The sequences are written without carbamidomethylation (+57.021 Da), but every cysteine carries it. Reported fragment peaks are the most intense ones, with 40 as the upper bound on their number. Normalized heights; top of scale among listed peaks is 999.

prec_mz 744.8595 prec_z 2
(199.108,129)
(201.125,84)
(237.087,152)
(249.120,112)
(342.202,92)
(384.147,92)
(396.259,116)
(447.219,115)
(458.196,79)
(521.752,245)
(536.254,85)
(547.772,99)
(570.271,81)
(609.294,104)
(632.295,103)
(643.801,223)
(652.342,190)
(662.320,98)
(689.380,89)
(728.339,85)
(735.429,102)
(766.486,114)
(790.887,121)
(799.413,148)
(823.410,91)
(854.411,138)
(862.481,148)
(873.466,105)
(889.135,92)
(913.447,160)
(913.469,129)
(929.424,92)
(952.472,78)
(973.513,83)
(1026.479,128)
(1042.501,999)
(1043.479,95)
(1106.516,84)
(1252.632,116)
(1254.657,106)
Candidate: IPMPVNFNEPLSM 0.80
Labelled peaks: 1042.501: b9+; 652.342: b6+; 237.087: y2+; 799.413: b7+; 913.469: b8+; 1252.632: b11+; 447.219: y4+

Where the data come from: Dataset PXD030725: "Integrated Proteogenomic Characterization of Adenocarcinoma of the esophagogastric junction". The material is from Homo sapiens. The sample: material: esophagogastric junction tissue. Digestion of the proteins employed trypsin. The spectra were recorded on autoflex.